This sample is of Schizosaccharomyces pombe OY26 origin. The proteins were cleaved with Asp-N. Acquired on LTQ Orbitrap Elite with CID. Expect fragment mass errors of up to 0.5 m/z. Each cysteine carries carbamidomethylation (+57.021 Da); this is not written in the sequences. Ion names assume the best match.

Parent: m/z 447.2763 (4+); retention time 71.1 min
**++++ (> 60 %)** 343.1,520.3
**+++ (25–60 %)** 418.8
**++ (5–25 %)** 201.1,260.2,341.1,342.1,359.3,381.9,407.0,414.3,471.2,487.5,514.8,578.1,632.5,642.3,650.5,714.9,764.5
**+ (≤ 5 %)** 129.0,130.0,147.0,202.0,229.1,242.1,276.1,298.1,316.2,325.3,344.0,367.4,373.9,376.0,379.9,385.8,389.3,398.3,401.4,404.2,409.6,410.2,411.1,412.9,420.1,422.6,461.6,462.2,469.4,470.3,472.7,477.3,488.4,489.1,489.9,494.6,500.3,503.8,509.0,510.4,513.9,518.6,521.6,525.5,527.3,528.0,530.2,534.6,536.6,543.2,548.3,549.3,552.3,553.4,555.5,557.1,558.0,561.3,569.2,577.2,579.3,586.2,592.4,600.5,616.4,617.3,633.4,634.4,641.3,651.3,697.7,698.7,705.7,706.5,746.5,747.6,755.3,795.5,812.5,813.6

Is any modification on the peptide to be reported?
No, none to report.

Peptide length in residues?
Residue count: 15.

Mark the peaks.
- 260.2: y2
- 359.3: y3
- 487.5: y4
- 616.4: y5
- 812.5: y7
- 407.0: y7 2+
- 578.1: y10 2+
- 642.3: y11 2+
- 520.3: y13 3+
- 229.1: b2
- 714.9: b12 2+
- 469.4: y4-H2O
- 201.1: a2
- 471.2: y8 2+ or y12 3+
- 488.4: y4 13C

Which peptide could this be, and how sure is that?
1) DLFKKTLKPVEQVLK (almost certain, 99%)

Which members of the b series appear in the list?
b2 and b12.

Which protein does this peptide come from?
Endoplasmic reticulum chaperone BiP (bip1, P36604), residues 338 to 352.